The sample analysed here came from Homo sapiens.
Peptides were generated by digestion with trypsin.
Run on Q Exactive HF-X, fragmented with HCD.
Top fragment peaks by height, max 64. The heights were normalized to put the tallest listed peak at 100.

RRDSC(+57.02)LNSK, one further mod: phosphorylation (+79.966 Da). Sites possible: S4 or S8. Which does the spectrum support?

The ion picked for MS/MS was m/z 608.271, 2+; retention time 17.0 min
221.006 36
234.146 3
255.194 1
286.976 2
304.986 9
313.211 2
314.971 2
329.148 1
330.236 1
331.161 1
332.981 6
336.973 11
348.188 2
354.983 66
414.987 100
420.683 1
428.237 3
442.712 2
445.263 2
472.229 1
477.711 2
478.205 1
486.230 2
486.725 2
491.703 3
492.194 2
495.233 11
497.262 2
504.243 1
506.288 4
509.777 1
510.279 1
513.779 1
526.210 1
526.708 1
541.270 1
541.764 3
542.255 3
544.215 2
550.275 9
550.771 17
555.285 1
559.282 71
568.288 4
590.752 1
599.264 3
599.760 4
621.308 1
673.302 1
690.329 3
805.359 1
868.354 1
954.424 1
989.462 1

The residue carrying it is S4: RRDS(+79.97)C(+57.02)LNSK. y(2) at 234.146, y(3) at 348.188 and b(7)^2+ at 491.703 can be explained by S4 but not by S8.

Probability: 0.99
Annotation: 559.282 is precursor-98^2+, 599.760 is precursor-17^2+, 491.703 is b(7)^2+, 690.329 is y(6)-98, 599.264 is precursor-18^2+, 234.146 is y(2), 428.237 is b(3), 442.712 is b(7)-98^2+, 313.211 is b(2), 348.188 is y(3), 486.230 is b(8)-98^2+, 497.262 is b(4)-98, 868.354 is b(6), 621.308 is y(5), 526.708 is b(8)-17^2+, 331.161 is y(3)-17, 526.210 is b(8)-18^2+, 329.148 is b(5)-98^2+, 805.359 is y(7)-98